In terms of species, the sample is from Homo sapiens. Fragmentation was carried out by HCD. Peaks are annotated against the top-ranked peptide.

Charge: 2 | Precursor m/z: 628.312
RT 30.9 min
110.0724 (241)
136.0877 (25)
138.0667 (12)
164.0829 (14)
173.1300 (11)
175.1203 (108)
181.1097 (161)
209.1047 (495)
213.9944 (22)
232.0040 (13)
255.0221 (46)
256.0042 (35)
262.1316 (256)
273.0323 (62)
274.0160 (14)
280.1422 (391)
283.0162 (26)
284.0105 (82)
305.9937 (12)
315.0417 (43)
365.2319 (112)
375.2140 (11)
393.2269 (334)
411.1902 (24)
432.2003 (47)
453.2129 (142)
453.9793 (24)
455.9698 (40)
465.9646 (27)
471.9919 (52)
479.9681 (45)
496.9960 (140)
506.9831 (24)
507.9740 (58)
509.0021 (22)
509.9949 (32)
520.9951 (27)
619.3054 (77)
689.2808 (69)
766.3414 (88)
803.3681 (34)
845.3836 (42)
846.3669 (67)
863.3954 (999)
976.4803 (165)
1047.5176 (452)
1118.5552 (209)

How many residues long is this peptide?
A total of 11 residues.

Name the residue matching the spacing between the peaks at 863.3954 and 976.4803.
They sit 113.0849 apart, and that matches leucine or isoleucine (L/I) (residue mass 113.0841).

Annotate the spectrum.
* 175.1203 = y1 +R
* 453.2129 = y3 +YD
* 766.3414 = y6 +PTD
* 863.3954 = y7 +P
* 432.2003 = y7++
* 976.4803 = y8 +L
* 1047.5176 = y9 +A
* 1118.5552 = y10 +A
* 209.1047 = b2 +HA
* 280.1422 = b3 +A
* 393.2269 = b4 +L
* 845.3836 = y7-H2O
* 846.3669 = y7-NH3
* 262.1316 = b3-H2O
* 375.2140 = b4-H2O
* 181.1097 = a2
* 365.2319 = a4
* 619.3054 = precursor-H2O++
* 411.1902 = int. PPTD
* 689.2808 = int. PPTDYD
* 110.0724 = imm(H)

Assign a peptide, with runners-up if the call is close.
HAALPPTDYDR
ID confidence: almost certain
Other contenders: none in contention

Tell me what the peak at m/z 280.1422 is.
The peak at m/z 280.1422 is assigned to b3, which represents the first 3 residues (HAA), charge 1+.

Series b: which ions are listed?
b2, b3 and b4.

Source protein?
Nuclear receptor subfamily 5 group A member 2 (NR5A2, O00482), residues 227 to 237.

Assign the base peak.
The annotation at m/z 863.3954 is y7, which stands for the last 7 residues (PPTDYDR), charge 1+.